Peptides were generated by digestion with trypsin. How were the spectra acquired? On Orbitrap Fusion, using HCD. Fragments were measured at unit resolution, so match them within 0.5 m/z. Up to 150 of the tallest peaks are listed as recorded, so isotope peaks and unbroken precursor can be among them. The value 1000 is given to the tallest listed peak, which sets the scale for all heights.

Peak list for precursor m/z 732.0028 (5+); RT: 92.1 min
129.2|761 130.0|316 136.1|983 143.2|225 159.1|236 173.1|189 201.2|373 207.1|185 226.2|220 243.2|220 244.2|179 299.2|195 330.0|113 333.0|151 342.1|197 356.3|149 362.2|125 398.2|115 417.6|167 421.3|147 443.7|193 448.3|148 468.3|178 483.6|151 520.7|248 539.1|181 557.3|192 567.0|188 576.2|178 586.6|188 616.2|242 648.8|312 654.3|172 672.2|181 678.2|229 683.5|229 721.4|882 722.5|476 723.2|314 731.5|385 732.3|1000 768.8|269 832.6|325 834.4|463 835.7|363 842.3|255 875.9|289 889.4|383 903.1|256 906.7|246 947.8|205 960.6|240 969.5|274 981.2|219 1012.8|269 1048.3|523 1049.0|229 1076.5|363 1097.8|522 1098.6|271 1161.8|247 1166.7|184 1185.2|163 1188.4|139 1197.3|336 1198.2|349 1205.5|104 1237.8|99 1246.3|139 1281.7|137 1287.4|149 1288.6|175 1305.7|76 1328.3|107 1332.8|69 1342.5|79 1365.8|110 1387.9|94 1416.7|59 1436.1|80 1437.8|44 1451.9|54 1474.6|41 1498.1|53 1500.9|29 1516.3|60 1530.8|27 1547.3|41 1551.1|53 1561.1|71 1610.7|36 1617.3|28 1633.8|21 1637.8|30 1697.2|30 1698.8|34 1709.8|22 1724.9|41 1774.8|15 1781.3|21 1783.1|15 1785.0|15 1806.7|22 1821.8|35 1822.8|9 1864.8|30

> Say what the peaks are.
y1-H2O = 129.2; b7(2+) = 333.0; b9(2+) = 417.6; b13(2+) = 576.2; y5 = 616.2; b8 = 721.4; b8 isotope = 722.5; y7 = 832.6; b9 = 834.4; y8 = 960.6; y19(2+) = 1012.8; y20(2+) = 1048.3; y21(2+) = 1097.8; y22(2+) = 1161.8; b26(2+) = 1185.2; y23-H2O(2+) = 1188.4; y23(2+) = 1197.3; y31-H2O(2+) = 1516.3; y33(2+) = 1610.7; b20 = 1774.8

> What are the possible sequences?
{"HVTVIGGGLMGAGIAQVAAATGHTVVLVDQTDDILKK": "confident"}

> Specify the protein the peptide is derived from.
Hydroxyacyl-coenzyme A dehydrogenase, mitochondrial (hadh.L, Q7T0N8), residues 28 to 64.

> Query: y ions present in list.
y5, y7, y8, y19, y20, y21, y22, y23 and y33.